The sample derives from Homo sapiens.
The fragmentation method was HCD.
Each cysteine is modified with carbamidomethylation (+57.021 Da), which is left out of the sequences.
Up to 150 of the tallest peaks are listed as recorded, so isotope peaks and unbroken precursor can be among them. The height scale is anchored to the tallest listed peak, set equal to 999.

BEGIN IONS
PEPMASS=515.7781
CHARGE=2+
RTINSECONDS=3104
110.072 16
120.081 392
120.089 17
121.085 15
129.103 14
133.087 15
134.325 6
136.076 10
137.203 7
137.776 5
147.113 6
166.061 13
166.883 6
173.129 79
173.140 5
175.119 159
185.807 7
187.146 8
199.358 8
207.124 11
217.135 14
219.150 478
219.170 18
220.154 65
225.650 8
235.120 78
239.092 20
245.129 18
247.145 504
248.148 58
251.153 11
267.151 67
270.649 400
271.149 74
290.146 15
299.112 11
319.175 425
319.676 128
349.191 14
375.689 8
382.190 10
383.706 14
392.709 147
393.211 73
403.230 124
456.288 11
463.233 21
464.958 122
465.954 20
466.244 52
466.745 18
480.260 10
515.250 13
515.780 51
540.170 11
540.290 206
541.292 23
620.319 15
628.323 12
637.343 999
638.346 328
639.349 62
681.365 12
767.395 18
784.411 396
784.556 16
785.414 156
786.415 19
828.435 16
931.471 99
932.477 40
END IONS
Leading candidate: VFFPHLDR (99%)
Modified residues: none; Chemical formula: C50H71N13O11; Calculated mass: 1029.5396 Da; Bonds covered: 7 of 7; Order taken from the database: none
Marked peaks:
mz,ion
110.072,immonium H
120.081,immonium F
121.085,immonium F+i
175.119,y1
207.124,int PH-CO
217.135,int FP-CO
219.150,a2
220.154,a2+i
235.120,int PH
245.129,int FP
247.145,b2
248.148,b2+i
251.153,int HL
270.649,y4^2
271.149,y4^2+i
290.146,y2
319.175,y5^2
319.676,y5^2+i
382.190,int FPH
383.706,y6-H2O^2
392.709,y6^2
393.211,y6^2+i
403.230,y3
463.233,int PHLD
466.244,y7^2
466.745,y7^2+i
515.780,p^2
540.290,y4
541.292,y4+i
620.319,y5-NH3
628.323,b5
637.343,y5
638.346,y5+i
639.349,y5+2i
784.411,y6
785.414,y6+i
786.415,y6+2i